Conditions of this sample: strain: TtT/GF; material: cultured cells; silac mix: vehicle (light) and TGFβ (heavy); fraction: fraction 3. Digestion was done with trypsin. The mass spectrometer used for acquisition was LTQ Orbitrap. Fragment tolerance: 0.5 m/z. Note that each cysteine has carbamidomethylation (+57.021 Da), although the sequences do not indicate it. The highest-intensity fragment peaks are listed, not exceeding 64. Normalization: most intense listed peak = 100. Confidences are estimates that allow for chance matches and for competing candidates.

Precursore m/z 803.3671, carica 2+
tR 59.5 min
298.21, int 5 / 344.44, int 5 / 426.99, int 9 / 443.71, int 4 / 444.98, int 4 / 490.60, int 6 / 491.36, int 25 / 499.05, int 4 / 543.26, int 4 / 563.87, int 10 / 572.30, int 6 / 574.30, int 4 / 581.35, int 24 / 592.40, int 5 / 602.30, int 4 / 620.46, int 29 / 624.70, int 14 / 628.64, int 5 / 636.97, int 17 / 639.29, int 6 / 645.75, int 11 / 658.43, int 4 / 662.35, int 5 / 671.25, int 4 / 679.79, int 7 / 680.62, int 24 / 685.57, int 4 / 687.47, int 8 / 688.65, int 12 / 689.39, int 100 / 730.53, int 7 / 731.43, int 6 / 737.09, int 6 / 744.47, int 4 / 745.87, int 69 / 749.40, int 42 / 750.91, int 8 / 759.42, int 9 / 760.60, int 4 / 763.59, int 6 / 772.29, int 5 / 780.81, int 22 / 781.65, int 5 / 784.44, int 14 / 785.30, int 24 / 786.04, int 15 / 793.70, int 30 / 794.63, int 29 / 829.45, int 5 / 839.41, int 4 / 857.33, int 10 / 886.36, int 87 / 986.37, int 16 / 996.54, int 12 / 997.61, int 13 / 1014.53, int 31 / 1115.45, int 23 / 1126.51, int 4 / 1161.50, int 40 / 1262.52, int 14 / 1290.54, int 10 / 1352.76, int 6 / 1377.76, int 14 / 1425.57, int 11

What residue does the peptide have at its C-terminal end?
It is arginine (R).

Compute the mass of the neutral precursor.
Mass (neutral) 1604.720 Da, computed as (m/z − 1.00728) × 2.

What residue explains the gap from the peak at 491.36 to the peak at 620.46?
The residue mass of glutamate (E) is 129.04, which matches the gap of 129.10.

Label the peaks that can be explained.
ion	m/z
y2	344.44
y3	491.36
y4	620.46
y5	749.40
y6	886.36
y6 2+	443.71
y7	1014.53
y8	1161.50
y8 2+	581.35
y9	1290.54
y9 2+	645.75
y10	1377.76
y10 2+	689.39
y11 2+	745.87
b5	592.40
b7	857.33
b8	986.37
b9	1115.45
b10	1262.52
b11	1425.57
y4-H2O	602.30
y7-H2O	996.54
y7-NH3	997.61
y9-H2O 2+	636.97
b3-H2O	298.21
b5-H2O	574.30
b7-H2O	839.41
a7	829.45

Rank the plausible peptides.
{"DISEFQHEEFYR[+6.0201]": 0.99}

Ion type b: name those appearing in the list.
b5, b7, b8, b9, b10 and b11.